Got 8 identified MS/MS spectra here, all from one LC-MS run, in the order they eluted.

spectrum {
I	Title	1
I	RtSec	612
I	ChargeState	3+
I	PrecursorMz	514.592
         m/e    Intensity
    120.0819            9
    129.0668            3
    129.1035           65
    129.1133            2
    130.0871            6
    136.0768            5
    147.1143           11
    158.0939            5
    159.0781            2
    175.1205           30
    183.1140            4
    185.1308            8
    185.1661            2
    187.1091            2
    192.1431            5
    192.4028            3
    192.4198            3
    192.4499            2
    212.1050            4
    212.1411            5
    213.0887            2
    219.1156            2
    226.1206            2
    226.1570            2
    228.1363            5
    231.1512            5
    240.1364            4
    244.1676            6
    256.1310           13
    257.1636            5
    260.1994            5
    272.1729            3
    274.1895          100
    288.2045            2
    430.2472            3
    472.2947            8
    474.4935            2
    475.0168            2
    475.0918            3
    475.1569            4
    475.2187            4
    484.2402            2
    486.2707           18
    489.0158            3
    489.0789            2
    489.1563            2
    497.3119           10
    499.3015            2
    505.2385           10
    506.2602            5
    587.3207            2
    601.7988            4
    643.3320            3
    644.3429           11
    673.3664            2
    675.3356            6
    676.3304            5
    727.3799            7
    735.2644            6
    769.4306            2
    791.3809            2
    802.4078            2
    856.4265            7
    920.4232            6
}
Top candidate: KFAM[+15.9949]KEM[+15.9949]GTPDVR
Confidence: almost certain, 99%
Source protein: Large ribosomal subunit protein eL31 (RPL31, P62899); Organism: Homo sapiens; Residues whose order the peaks leave open: K1-K5, P10-D11
Assigned peaks: y1 (175.1205) | y2 (274.1895) | y4 (486.2707) | y5 (587.3207) | y6 (644.3429) | y7 (791.3809) | y8 (920.4232) | y1-17 (158.0939) | y2-17 (257.1636) | y7-64 (727.3799) | y8-64 (856.4265) | b4-64 (430.2472) | internal GTP (256.1310) | F immonium (120.0819) | R immonium (129.1133)

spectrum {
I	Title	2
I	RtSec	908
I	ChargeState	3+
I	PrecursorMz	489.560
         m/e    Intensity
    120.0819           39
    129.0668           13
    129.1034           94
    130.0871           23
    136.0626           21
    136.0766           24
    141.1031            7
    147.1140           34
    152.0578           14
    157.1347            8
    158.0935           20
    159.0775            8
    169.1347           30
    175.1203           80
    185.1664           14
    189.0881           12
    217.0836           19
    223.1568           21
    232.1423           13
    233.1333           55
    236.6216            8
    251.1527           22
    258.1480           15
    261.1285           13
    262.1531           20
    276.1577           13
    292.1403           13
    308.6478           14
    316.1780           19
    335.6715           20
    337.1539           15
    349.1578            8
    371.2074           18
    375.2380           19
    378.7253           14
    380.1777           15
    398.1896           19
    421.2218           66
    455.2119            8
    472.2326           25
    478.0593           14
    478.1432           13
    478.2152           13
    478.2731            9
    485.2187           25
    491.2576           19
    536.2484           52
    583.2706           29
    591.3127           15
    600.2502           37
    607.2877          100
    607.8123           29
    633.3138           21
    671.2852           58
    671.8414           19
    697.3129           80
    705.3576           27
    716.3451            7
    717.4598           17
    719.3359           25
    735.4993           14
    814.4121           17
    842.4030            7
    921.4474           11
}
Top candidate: HIM[+15.9949]GQNVADYM[+15.9949]R
Confidence: almost certain, 99%
Source protein: Large ribosomal subunit protein uL18 (RPL5, P46777); Organism: Homo sapiens; Residues whose order the peaks leave open: H1-I2, Y10-M11
Assigned peaks: y1 (175.1203) | y3 (485.2187) | y4 (600.2502) | y5 (671.2852) | b2 (251.1527) | b3 (398.1896) | b4 (455.2119) | b5 (583.2706) | b5^2 (292.1403) | b6 (697.3129) | b6^2 (349.1578) | y1-17 (158.0935) | y3-64 (421.2218) | y4-64 (536.2484) | y5-64 (607.2877) | b3-18 (380.1777) | b6-64 (633.3138) | a2 (223.1568) | Y immonium (136.0766)

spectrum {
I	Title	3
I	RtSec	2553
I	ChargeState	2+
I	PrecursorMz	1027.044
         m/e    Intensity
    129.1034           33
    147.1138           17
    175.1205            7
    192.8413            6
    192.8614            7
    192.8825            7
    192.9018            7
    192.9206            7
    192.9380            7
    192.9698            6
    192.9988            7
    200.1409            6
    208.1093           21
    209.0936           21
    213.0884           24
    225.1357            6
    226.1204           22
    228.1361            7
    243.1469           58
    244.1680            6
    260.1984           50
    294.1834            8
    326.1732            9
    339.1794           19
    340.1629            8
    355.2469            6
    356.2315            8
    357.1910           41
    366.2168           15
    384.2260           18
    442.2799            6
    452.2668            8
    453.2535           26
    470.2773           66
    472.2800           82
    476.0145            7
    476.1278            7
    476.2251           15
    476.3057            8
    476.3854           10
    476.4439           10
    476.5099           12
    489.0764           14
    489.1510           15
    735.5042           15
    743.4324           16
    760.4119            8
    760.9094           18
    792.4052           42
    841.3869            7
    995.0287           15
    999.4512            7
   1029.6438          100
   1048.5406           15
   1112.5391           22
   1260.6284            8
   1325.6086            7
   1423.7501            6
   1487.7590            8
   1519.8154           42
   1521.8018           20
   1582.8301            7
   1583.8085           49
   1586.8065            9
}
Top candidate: NKNLPPEEQM[+15.9949]ISALPDIK
Confidence: highly likely, 90%
Source protein: Protein phosphatase 1G (PPM1G, O15355); Organism: Homo sapiens; Residues whose order the peaks leave open: N1-K2, P5-I11, S12-L14, P15-D16
Assigned peaks: y1 (147.1138) | y2 (260.1984) | y4 (472.2800) | y7 (743.4324) | y14 (1583.8085) | y14^2 (792.4052) | b2 (243.1469) | b3 (357.1910) | b4 (470.2773) | y1-18 (129.1034) | y14-64 (1519.8154) | y14-64^2 (760.4119) | b2-18 (225.1357) | b2-17 (226.1204) | b3-18 (339.1794) | b3-17 (340.1629) | b4-18 (452.2668) | b4-17 (453.2535) | a4 (442.2799) | internal NL-28 (200.1409) | internal PD (213.0884) | internal NL (228.1361) | internal LPD (326.1732) | internal KNL (356.2315)

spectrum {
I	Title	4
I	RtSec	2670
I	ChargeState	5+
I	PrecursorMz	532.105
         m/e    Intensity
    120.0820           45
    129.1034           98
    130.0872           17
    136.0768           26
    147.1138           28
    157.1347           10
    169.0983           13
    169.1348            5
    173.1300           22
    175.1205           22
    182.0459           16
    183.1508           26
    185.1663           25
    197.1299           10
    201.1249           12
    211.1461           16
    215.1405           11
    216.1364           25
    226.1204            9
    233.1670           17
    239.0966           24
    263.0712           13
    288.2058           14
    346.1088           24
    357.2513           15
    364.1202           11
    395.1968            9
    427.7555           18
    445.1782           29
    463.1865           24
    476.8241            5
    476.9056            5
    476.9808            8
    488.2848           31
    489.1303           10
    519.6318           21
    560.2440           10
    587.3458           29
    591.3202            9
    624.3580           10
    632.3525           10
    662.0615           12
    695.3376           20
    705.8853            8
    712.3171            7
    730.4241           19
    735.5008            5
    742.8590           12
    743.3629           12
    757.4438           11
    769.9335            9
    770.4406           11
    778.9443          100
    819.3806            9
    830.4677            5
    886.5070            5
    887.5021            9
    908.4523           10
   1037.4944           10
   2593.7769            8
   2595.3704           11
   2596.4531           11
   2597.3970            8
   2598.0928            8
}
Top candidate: DM[+15.9949]TVPILVSKPPVFTGKDKTEPIK
Confidence: almost certain, 99%
Source protein: Lipoamide acyltransferase component of branched-chain alpha-keto acid dehydrogenase complex, mitochondrial (DBT, P11182); Organism: Homo sapiens; Residues whose order the peaks leave open: D1-M2, S9-K10, P12-V13, F14-K17, D18-K19, T20-E21, P22-I23
Assigned peaks: y1 (147.1138) | y3 (357.2513) | y5 (587.3458) | y7 (830.4677) | y11^2 (632.3525) | y13^2 (730.4241) | y14^2 (778.9443) | y14^3 (519.6318) | y16^2 (886.5070) | y17^3 (624.3580) | y18^3 (662.0615) | b2 (263.0712) | b3 (364.1202) | b4 (463.1865) | b5 (560.2440) | y1-18 (129.1034) | y1-17 (130.0872) | y14-18^2 (769.9335) | y14-17^2 (770.4406) | b3-18 (346.1088) | b4-18 (445.1782) | F immonium (120.0820)

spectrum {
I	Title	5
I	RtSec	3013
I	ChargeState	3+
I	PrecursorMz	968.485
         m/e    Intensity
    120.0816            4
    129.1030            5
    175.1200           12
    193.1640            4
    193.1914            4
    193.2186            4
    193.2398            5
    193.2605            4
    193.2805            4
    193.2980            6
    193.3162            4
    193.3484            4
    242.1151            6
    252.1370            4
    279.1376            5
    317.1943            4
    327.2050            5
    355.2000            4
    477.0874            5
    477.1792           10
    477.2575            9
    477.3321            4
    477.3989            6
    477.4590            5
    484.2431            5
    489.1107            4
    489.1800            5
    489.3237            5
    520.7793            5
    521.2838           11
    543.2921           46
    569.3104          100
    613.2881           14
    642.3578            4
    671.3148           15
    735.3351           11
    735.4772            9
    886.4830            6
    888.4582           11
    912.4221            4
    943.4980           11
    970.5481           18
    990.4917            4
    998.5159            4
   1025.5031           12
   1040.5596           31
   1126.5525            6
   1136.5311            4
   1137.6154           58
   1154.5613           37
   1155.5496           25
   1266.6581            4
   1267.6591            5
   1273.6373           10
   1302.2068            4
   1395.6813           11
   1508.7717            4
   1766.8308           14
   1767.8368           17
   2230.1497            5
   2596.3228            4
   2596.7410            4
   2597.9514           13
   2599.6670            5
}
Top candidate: EAGARGEPSGIEPSGLEEPPGPFVPEAAR
Confidence: almost certain, 99%
Source protein: LIM domain-containing protein ajuba (AJUBA, Q96IF1); Organism: Homo sapiens; Residues whose order the peaks leave open: E1-E7, P8-G10, P13-G15, P22-F23, P25-E26
Assigned peaks: y1 (175.1200) | y3 (317.1943) | y5 (543.2921) | y6 (642.3578) | y8 (886.4830) | y9 (943.4980) | y10 (1040.5596) | y10^2 (520.7793) | y11 (1137.6154) | y11^2 (569.3104) | y12 (1266.6581) | y13 (1395.6813) | y14 (1508.7717) | b7 (671.3148) | b10 (912.4221) | b11 (1025.5031) | b12 (1154.5613) | b18 (1766.8308) | b12-18 (1136.5311) | a12 (1126.5525) | internal PSG (242.1151) | internal PPG (252.1370) | internal PSGI (355.2000) | internal PSGIE (484.2431) | internal PSGLEE (613.2881) | F immonium (120.0816) | y12 isotope (1267.6591) | b18 isotope (1767.8368)

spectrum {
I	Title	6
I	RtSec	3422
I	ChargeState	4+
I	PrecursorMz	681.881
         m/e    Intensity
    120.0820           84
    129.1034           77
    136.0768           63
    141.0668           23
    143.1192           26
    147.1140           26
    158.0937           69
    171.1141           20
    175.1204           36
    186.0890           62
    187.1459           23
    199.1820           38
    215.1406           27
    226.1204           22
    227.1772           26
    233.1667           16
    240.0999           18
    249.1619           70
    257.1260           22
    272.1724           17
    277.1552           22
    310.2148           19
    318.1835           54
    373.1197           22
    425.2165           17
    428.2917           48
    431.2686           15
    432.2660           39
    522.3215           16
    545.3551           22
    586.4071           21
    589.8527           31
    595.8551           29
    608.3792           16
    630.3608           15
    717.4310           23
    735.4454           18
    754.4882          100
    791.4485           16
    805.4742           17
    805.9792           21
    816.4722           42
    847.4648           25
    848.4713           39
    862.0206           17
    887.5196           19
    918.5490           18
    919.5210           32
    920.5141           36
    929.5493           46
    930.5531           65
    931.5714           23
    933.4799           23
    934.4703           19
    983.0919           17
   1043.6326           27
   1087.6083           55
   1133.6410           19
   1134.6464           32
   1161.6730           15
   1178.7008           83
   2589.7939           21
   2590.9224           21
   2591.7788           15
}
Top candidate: NAAENM[+15.9949]LEILGFKVPQAQPTKPALK
Confidence: highly likely, 90%
Source protein: Double-stranded RNA-binding protein Staufen homolog 1 (STAU1, O95793); Organism: Homo sapiens; Residues whose order the peaks leave open: N1-A2, E4-L7, E8-I9, G11-V14, P15-Q18, P19-K21, P22-L24
Assigned peaks: y1 (147.1140) | y4 (428.2917) | y7 (754.4882) | y11 (1178.7008) | y11^2 (589.8527) | y15^2 (805.4742) | y16^2 (862.0206) | y18^2 (983.0919) | b2 (186.0890) | b3 (257.1260) | y1-18 (129.1034) | y11-17 (1161.6730) | b3-17 (240.0999) | a2 (158.0937) | internal PQAQ (425.2165) | internal GFKV (432.2660) | internal PTKPAL (608.3792) | F immonium (120.0820) | y15^2 isotope (805.9792)
Probably mixed in: GLFIIDDKGILR (2+, m/z 680.41): b2 (171.1141) | y1 (175.1204) | b3 (318.1835) | b4 (431.2686) | y5 (586.4071) | y8 (929.5493)

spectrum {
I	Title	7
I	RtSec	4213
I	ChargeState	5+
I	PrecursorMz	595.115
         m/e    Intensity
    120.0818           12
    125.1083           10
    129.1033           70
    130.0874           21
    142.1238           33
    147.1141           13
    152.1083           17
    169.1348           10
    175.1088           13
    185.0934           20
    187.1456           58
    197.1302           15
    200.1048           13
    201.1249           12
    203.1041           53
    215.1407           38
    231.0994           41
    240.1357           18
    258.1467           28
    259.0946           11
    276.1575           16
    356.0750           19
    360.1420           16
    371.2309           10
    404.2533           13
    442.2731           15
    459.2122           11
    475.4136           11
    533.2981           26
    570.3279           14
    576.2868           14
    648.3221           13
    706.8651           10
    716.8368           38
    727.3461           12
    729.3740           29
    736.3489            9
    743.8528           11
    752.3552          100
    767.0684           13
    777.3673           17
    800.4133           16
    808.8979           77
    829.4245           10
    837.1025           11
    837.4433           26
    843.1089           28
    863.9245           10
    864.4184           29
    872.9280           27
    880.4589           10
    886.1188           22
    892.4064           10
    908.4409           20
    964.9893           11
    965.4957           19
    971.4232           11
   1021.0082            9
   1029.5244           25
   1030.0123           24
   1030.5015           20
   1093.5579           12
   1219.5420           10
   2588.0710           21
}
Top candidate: LTTEEVIKELAQIAGRPTEDEDEKEK
Confidence: almost certain, 99%
Source protein: Protein phosphatase 1G (PPM1G, O15355); Organism: Homo sapiens; Residues whose order the peaks leave open: L1-T2, E5-V6, K8-E9, G15-R16, P17-D20
Assigned peaks: y1 (147.1141) | y2 (276.1575) | y3 (404.2533) | y4 (533.2981) | y5 (648.3221) | y6 (777.3673) | y10 (1219.5420) | y12^2 (716.8368) | y13^2 (752.3552) | y14^2 (808.8979) | y15^2 (872.9280) | y16^2 (908.4409) | y17^2 (964.9893) | y19^2 (1093.5579) | y19^3 (729.3740) | y20^3 (767.0684) | y22^3 (843.1089) | y23^3 (886.1188) | b2 (215.1407) | y1-18 (129.1033) | y1-17 (130.0874) | y2-18 (258.1467) | y15-18^2 (863.9245) | y15-17^2 (864.4184) | b2-18 (197.1302) | a2 (187.1456) | internal TT-28 (175.1088) | internal TT-18 (185.0934) | internal AQ (200.1048) | internal TT (203.1041) | internal TE (231.0994) | internal EE (259.0946) | internal TEE (360.1420) | internal IKE (371.2309) | internal TEEV (459.2122) | y17^2 isotope (965.4957)

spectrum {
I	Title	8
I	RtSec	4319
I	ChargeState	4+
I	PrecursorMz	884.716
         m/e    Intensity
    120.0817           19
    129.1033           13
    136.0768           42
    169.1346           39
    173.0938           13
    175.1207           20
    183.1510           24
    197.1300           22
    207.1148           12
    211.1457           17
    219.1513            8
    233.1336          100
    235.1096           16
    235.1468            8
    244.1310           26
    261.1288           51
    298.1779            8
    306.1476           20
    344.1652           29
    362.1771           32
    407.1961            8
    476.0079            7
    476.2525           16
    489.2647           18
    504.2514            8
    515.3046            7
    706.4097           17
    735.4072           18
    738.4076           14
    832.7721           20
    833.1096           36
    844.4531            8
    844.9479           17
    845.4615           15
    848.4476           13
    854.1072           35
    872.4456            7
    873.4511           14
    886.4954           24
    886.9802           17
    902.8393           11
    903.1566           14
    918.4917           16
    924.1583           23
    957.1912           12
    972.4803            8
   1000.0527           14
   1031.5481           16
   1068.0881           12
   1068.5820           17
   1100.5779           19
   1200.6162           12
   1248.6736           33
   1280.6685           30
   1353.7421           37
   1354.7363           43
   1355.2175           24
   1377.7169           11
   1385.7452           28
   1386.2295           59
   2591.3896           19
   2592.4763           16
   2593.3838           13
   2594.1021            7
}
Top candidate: M[+15.9949]ITAAYVPLPTYHNLFPDSM[+15.9949]TATQLLVPSRR
Confidence: highly likely, 90%
Source protein: RNA-binding protein 39 (RBM39, Q14498); Organism: Homo sapiens; Residues whose order the peaks leave open: M1-I2, P8-L9, P10-H13, N14-F16, P17-D18, S19-V27, P28-R30
Assigned peaks: y1 (175.1207) | y4 (515.3046) | y13^2 (738.4076) | y15^2 (844.4531) | y18^2 (1031.5481) | y22^2 (1280.6685) | y22^3 (854.1072) | y24^2 (1385.7452) | y24^3 (924.1583) | y25^3 (957.1912) | b2 (261.1288) | b3 (362.1771) | b5 (504.2514) | y13-64^2 (706.4097) | b2-64 (197.1300) | b3-64 (298.1779) | b3-18 (344.1652) | a2 (233.1336) | internal TAA (244.1310) | internal AAY (306.1476) | internal TAAY (407.1961) | F immonium (120.0817) | Y immonium (136.0768)

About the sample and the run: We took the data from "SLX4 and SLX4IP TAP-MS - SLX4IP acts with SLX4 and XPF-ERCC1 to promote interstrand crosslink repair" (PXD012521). The sample under study is from Homo sapiens. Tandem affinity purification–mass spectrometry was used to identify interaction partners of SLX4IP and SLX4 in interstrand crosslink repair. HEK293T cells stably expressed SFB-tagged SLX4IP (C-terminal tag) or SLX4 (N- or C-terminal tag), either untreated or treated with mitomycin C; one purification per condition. The sample: strain: HEK293T; material: cells; genotype: stable expression of C-terminal SFB-tagged SLX4IP; treatment: untreated; extract: tandem affinity purification (streptavidin and S-protein beads). The peptides come from proteins digested with trypsin. The peptide ions were fragmented by HCD; the mass spectrometer was Q Exactive.